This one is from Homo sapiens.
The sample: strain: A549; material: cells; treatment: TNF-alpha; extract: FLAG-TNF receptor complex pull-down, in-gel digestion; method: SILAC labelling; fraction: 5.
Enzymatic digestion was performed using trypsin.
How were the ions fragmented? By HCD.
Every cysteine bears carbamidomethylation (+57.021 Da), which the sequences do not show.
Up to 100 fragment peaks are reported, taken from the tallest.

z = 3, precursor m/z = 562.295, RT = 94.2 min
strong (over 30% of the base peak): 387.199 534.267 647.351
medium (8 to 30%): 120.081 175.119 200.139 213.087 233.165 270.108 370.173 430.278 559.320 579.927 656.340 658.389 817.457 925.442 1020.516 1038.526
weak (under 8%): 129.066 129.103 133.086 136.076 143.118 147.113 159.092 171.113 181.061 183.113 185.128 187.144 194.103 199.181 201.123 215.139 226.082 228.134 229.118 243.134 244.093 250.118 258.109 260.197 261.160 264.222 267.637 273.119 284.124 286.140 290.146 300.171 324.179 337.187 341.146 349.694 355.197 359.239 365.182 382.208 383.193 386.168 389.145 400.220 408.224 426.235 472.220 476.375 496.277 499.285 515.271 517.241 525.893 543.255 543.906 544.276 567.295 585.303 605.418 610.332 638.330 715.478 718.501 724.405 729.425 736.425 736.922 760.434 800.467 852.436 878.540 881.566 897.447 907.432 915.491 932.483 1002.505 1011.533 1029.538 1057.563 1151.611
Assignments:
- y1, 175.12
- y2, 290.15
- y3, 387.20
- y3(2+), 194.10
- y4, 534.27
- y4(2+), 267.64
- y5, 647.35
- y5(2+), 324.18
- y6, 760.43
- y7, 817.46
- y8, 932.48
- y9, 1029.54
- y9(2+), 515.27
- b2, 286.14
- b3, 472.22
- b4, 585.30
- b5, 656.34
- b8, 925.44
- b9, 1038.53
- b10, 1151.61
- y2-NH3, 273.12
- y3-NH3, 370.17
- y4-NH3, 517.24
- y9-H2O, 1011.53
- b4-H2O, 567.30
- b5-H2O, 638.33
- b8-H2O, 907.43
- b9-H2O, 1020.52
- a8, 897.45
- internal GL-CO, 143.12
- internal GL, 171.11
- internal LA, 185.13
- internal PD, 213.09
- internal IF-CO, 233.17
- internal IF, 261.16
- internal PDG, 270.11
- internal APD, 284.12
- internal WL, 300.17
- internal APDG, 341.15
- internal PDGL, 383.19
- internal PDGLI, 496.28
- Imm-F, 120.08
- Imm-W, 159.09
What it could be: {"(ac)-DKWLAPDGLIFPDR": 0.99}
Modifications: acetylation on the N-terminus
Formula: C79H117N19O22
Bonds covered: 12 of 13
From protein: Protein arginine N-methyltransferase 1 (PRMT1, Q99873)
Organism: Homo sapiens
Precursor neutral mass: 1683.863 Da